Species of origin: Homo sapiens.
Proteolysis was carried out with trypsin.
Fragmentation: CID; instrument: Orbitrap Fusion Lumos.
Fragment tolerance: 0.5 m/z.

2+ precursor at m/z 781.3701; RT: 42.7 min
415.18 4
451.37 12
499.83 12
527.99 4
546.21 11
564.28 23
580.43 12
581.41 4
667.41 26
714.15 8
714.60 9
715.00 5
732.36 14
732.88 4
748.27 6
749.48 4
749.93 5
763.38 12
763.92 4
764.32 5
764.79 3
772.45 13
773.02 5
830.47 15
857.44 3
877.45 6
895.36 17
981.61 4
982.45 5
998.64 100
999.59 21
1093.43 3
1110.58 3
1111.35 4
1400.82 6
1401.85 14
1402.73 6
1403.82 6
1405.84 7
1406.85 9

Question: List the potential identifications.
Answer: MDSTEPAYSEK(tmtpro)
Est. probability: 99%

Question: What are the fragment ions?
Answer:
998.64 y6
667.41 y3
564.28 b5
999.59 y6 13C
895.36 b8
830.47 y4
732.36 b7
772.45 prec-H2O²⁺
451.37 y1
499.83 y6²⁺
580.43 y2
546.21 b5-H2O
877.45 b8-H2O
982.45 b9
981.61 y6-NH3
1111.35 b10
581.41 y2 13C
1093.43 b10-H2O
1110.58 y7-NH3

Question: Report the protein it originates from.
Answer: Elongation factor 1-alpha 2 (EEF1A2, Q05639), residues 155 to 165.

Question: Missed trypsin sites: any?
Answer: Missed cleavages: none.

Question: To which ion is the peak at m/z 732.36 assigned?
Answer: Identity of m/z 732.36: b7 - the first 7 residues (MDSTEPA), charge 1+.